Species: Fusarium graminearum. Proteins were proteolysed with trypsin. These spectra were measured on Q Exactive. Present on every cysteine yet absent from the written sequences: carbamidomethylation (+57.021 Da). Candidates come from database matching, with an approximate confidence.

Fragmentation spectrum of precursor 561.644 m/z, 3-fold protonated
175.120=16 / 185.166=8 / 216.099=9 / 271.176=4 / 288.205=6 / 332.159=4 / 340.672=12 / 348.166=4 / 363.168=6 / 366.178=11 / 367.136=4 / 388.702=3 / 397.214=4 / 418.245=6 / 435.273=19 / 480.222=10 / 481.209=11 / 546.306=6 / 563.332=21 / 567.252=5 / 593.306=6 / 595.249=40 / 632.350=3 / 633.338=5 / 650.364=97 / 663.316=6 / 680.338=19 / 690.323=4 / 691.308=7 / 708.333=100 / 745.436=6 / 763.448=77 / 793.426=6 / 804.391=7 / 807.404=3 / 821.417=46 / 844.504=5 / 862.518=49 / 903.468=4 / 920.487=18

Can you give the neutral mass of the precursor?
Subtract 1.00728 from the m/z and multiply the result by 3: 1681.910 Da.

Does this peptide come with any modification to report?
None to report.

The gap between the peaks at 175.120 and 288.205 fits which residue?
Peak-to-peak difference 113.085; matches leucine or isoleucine (L/I), residue mass 113.084.

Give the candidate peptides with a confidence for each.
DLHDNLLVLSQFLR
P(correct): 99%

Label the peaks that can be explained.
y1 = 175.120, int(SQ) = 216.099, y2-NH3 = 271.176, y2 = 288.205, b3-H2O = 348.166, int(SQF) = 363.168, b3 = 366.178, int(HDN) = 367.136, y3-NH3 = 418.245, y3 = 435.273, int(LHDN) = 480.222, b4 = 481.209, y4-NH3 = 546.306, y4 = 563.332, a5 = 567.252, b5 = 595.249, y5-H2O = 632.350, y5-NH3 = 633.338, y5 = 650.364, a6 = 680.338, b6-H2O = 690.323, b6-NH3 = 691.308, b6 = 708.333, y6-H2O = 745.436, y6 = 763.448, a7 = 793.426, b7-NH3 = 804.391, b7 = 821.417, y7-H2O = 844.504, y7 = 862.518, b8-NH3 = 903.468, b8 = 920.487

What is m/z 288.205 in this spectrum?
Peak at m/z 288.205, assigned y2: the last 2 residues (LR), charge 1+.

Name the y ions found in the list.
y1, y2, y3, y4, y5, y6 and y7.

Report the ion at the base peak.
The peak at m/z 708.333 is the ion b6, which here means the first 6 residues (DLHDNL), charge 1+.